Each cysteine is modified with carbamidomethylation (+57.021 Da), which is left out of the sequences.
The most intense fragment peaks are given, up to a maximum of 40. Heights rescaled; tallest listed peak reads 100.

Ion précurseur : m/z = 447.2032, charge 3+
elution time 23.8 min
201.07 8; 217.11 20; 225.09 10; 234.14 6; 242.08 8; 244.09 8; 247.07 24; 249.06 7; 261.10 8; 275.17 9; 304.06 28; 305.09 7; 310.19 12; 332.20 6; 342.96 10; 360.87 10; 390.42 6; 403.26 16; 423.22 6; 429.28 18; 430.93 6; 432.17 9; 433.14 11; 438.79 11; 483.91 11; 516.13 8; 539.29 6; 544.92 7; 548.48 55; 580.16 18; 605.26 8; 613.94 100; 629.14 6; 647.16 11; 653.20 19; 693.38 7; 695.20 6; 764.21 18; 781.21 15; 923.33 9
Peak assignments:
ion	m/z
y2 +ER	304.06
y3 +E	433.14
y4 +F	580.16
y5 +D	695.20
y7²⁺ +RD	483.91
y8²⁺ +E	548.48
y9²⁺ +M	613.94
y8-H2O²⁺	539.29
a2 or y3²⁺	217.11
Sequence: LMERDDFEER [99%]
Chemical formula: C55H86N16O21S; Calculated monoisotopic mass: 1338.5874 Da; Share of listed intensity explained: 45%; Backbone bonds with an ion: 7 of 9; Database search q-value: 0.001; From protein: Tyrosine--tRNA ligase 2 (tyrS2, P25151); Position in protein: 162-171; Measured neutral mass: 1338.588 Da; Stretches of unproven order: R4-D5, E9-R10

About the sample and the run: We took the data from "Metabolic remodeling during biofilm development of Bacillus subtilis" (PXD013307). The biological material was derived from Bacillus subtilis subsp. subtilis NCIB 3610 = ATCC 6051 = DSM 10. Experimental condition: strain: NCIB 3610; material: pellicle biofilm cells; time: 32 h. Proteins were subjected to digestion with trypsin. Fragmentation | HCD. Fragment m/z values are accurate only to about 0.5.